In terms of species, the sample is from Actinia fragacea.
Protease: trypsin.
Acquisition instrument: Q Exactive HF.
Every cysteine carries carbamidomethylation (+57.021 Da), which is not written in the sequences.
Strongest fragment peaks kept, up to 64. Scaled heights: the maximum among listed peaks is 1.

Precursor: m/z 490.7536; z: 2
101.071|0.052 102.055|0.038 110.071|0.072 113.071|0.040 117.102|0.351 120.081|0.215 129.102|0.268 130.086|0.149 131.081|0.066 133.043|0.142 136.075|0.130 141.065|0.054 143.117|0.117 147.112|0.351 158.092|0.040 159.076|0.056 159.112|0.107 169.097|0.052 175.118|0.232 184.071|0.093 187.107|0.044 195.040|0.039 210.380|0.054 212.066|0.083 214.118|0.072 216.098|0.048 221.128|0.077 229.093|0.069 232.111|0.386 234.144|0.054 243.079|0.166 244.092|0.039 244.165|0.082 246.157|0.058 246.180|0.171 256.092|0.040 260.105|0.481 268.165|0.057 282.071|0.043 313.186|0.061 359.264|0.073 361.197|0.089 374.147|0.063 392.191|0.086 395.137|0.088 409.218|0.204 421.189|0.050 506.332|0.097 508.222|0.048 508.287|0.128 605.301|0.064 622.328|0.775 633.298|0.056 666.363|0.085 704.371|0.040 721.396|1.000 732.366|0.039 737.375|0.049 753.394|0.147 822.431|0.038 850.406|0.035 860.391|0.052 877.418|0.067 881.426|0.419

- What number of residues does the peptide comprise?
  Length: 8 residues.

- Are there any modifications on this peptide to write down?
  No.

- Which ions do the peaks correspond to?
  175.118 (y1), 246.157 (y2), 409.218 (y3), 508.287 (y4), 622.328 (y5), 721.396 (y6), 881.426 (y7), 260.105 (b2), 158.092 (y1-NH3), 392.191 (y3-NH3), 605.301 (y5-NH3), 704.371 (y6-NH3), 232.111 (a2), 214.118 (internal VN), 313.186 (internal VNV), 374.147 (internal CVN), 133.043 (imm C(cam)), 136.075 (imm Y)

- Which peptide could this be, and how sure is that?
  VCVNVYAR
Match confidence: 99%